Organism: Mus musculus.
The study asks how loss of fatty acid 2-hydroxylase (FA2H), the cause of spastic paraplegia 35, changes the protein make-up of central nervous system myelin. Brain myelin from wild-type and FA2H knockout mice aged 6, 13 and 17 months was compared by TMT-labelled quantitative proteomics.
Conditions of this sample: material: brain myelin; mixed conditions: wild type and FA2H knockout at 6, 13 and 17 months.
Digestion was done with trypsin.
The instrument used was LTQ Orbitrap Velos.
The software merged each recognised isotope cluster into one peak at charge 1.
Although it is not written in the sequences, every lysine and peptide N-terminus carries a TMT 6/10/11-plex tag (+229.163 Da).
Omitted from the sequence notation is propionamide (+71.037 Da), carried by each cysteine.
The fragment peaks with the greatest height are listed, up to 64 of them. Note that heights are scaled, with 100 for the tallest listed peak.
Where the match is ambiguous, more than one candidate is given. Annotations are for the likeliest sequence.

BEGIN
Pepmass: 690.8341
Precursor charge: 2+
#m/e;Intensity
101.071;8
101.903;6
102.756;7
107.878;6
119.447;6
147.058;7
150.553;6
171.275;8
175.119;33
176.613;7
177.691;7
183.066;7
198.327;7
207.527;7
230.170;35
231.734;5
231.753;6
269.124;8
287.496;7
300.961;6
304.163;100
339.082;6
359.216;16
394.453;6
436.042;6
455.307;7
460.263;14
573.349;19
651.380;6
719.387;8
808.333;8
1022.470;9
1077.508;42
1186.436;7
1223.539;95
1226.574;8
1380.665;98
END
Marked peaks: 175.119 is y1 | 304.163 is y2 | 808.333 is y6 | 1022.470 is y8 | 359.216 is b1 | 460.263 is b2 | 573.349 is b3 | 1077.508 is b7 | 1380.665 is precursor | 101.071 is Q immonium | 230.170 is tag ion
Ranked matches:
#1 ETICSQDER, probability 0.95
Calculated mass: 1379.6554 Da
Matched intensity: 59%
Backbone bonds with an ion: 5 of 8
Species: Mus musculus